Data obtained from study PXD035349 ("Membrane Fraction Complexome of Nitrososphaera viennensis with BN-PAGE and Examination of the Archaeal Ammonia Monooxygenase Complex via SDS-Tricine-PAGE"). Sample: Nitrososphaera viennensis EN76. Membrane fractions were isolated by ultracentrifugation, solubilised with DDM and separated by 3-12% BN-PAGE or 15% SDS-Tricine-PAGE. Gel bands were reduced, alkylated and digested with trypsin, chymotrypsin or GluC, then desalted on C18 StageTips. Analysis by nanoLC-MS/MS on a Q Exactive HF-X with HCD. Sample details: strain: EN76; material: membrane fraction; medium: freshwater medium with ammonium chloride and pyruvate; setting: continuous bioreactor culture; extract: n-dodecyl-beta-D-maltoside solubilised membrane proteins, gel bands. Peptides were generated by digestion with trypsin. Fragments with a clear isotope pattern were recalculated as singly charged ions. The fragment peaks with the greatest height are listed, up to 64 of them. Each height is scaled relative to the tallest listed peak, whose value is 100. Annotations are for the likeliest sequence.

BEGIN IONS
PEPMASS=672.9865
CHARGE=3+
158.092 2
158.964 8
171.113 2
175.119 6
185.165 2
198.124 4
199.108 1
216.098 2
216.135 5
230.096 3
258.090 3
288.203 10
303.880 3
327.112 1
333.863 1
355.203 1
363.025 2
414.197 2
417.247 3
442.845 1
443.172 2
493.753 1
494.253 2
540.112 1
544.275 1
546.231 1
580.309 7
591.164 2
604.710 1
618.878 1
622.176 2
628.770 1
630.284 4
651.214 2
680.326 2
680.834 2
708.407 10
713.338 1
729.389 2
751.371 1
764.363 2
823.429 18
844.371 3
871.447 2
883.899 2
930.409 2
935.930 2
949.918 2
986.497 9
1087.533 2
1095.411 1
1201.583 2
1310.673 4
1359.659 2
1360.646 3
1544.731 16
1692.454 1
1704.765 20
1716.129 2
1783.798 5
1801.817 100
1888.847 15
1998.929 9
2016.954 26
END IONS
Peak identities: 158.092 is y1-NH3, 175.119 is y1, 198.124 is b2-H2O, 199.108 is b2-NH3, 216.098 is internal TN, 216.135 is b2, 230.096 is internal PC[Carbamidomethyl]-CO, 258.090 is internal PC[Carbamidomethyl], 288.203 is y2, 417.247 is y3, 443.172 is internal PC[Carbamidomethyl]GQ, 493.753 is y7(2+), 494.253 is y7(2+) iso1, 544.275 is y8(2+), 580.309 is y4, 630.284 is y16(3+), 680.326 is y11(2+), 680.834 is y11(2+) iso1, 708.407 is y5, 764.363 is y13-NH3(2+), 823.429 is y6, 844.371 is y14-NH3(2+), 930.409 is b9, 935.930 is y16-H2O(2+), 986.497 is y7, 1087.533 is y8, 1201.583 is y9, 1359.659 is y11, 1544.731 is y13, 1704.765 is y14, 1783.798 is y15-H2O, 1801.817 is y15, 1888.847 is y16, 2016.954 is parent
Peptide candidates:
- KSPC[Carbamidomethyl]GQGTNTYDKYELR	99%
Modifications: carbamidomethylation on C4
Elemental formula: C85H133N25O30S
Theoretical neutral mass: 2015.9371 Da
Mass error: +0.3 ppm
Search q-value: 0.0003
From protein: Small ribosomal subunit protein uS10 (rps10p, A0A060HK55)
Position in protein: 52-68
Protein's organism: Nitrososphaera viennensis
Observed mass: 2015.938 Da